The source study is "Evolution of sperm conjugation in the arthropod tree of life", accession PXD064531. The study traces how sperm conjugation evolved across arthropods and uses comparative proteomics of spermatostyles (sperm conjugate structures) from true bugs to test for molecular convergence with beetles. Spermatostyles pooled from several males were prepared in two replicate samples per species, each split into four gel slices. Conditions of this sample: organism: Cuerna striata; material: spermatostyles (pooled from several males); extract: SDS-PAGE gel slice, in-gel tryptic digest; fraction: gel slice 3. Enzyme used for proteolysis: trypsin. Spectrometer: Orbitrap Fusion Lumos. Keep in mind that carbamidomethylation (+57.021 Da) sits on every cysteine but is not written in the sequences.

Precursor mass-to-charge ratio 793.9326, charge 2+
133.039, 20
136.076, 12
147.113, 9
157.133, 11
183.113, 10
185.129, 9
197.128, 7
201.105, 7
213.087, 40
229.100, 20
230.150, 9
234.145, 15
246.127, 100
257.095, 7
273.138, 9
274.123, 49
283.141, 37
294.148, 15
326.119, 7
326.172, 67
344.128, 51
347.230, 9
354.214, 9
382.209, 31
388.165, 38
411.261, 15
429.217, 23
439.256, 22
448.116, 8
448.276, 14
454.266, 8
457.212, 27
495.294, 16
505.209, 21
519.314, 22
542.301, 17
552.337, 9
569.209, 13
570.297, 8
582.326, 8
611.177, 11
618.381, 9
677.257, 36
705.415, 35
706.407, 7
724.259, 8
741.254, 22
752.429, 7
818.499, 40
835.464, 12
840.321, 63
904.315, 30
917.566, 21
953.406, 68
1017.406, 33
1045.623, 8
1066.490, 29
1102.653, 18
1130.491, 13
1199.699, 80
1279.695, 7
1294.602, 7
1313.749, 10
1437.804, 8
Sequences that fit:
* CLNPGQVISVATLSK - 99%
Mods: only the fixed ones
Elemental formula: C68H119N19O22S
Theoretical neutral mass: 1585.8498 Da
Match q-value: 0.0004
Measured neutral mass: 1585.851 Da
Cleavage: one end was not made by the enzyme
Matched peaks: 147.113 (y1) | 234.145 (y2) | 246.127 (a2) | 274.123 (b2) | 283.141 (internal PGQ) | 347.230 (y3) | 382.209 (internal LNPG) | 388.165 (b3) | 448.276 (y4) | 495.294 (internal PGQVI) | 519.314 (y5) | 582.326 (internal PGQVIS) | 618.381 (y6) | 705.415 (y7) | 818.499 (y8) | 917.566 (y9) | 1045.623 (y10) | 1102.653 (y11) | 1199.699 (y12) | 1313.749 (y13)